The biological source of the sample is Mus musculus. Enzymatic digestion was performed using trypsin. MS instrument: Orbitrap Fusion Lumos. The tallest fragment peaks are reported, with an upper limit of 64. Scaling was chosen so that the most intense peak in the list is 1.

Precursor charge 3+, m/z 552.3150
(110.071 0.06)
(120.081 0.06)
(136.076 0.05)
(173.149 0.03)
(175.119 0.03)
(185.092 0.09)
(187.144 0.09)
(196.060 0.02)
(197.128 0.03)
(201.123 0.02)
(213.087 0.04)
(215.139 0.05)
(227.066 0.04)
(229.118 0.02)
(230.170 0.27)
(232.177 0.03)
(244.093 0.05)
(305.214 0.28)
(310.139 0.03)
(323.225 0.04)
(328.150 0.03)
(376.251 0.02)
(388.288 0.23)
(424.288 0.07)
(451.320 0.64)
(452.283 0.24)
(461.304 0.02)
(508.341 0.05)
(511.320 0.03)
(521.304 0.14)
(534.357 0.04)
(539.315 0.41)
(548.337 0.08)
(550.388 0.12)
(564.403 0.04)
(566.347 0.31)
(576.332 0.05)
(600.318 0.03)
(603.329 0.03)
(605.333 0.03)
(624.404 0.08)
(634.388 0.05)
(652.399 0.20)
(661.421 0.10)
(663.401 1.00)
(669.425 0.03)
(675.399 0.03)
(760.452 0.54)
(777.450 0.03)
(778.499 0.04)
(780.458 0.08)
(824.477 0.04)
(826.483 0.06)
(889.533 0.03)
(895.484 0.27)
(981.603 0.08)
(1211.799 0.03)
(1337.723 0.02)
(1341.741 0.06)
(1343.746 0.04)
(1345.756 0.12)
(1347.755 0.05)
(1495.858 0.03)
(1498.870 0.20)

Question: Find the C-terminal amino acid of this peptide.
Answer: Lysine (K).

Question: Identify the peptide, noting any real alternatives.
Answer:
  (tmtpro)-FSLQDPPN(deam)K(tmtpro) (99%)

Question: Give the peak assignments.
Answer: 120.08 F immonium, 185.09 internal-DP-CO, 201.12 internal-SL, 213.09 internal-DP, 244.09 internal-QD, 305.21 tag ion, 310.14 internal-DPP, 424.29 a1, 451.32 y1, 452.28 b1, 511.32 a2, 521.30 b2-H2O, 539.32 b2, 548.34 y2-H2O, 566.35 y2, 624.40 a3, 634.39 b3-H2O, 652.40 b3, 663.40 y3, 760.45 y4, 780.46 b4, 895.48 b5

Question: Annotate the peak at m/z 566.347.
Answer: m/z 566.347 = y2; the last 2 residues (NK), charge 1+.

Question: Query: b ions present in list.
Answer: b1, b2, b3, b4 and b5.

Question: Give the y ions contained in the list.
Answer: y1, y2, y3 and y4.